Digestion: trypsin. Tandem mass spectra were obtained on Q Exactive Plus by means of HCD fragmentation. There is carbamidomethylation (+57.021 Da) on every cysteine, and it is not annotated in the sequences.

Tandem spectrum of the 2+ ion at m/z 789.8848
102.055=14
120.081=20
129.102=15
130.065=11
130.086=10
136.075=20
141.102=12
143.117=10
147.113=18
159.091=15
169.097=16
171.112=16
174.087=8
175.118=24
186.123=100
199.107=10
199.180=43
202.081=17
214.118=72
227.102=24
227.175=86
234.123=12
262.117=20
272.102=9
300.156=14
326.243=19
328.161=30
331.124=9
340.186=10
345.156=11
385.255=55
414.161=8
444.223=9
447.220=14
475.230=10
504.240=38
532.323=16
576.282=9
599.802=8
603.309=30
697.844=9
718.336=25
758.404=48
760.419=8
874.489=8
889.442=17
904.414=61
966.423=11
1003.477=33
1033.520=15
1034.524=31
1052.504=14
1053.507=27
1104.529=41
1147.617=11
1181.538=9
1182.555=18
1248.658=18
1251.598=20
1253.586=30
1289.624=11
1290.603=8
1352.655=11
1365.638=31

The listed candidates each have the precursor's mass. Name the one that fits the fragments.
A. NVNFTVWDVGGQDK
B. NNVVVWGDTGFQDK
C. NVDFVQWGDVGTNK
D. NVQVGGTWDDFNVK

Candidate A, NVNFTVWDVGGQDK.

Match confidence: confident
Peak assignments: 147.113 y1; 447.220 y4; 504.240 y5; 603.309 y6; 718.336 y7; 904.414 y8; 1003.477 y9; 1104.529 y10; 1251.598 y11; 1365.638 y12; 214.118 b2; 328.161 b3; 475.230 b4; 576.282 b5; 129.102 y1-H2O; 130.086 y1-NH3; 186.123 a2; 234.123 internal NF-CO; 262.117 internal NF; 120.081 imm(F); 159.091 imm(W)
Looks chimeric with: LLVAEYMPNDTLAK [z=2] - 227.175 b2; 326.243 b3; 758.404 y7; 889.442 y8; 1052.504 y9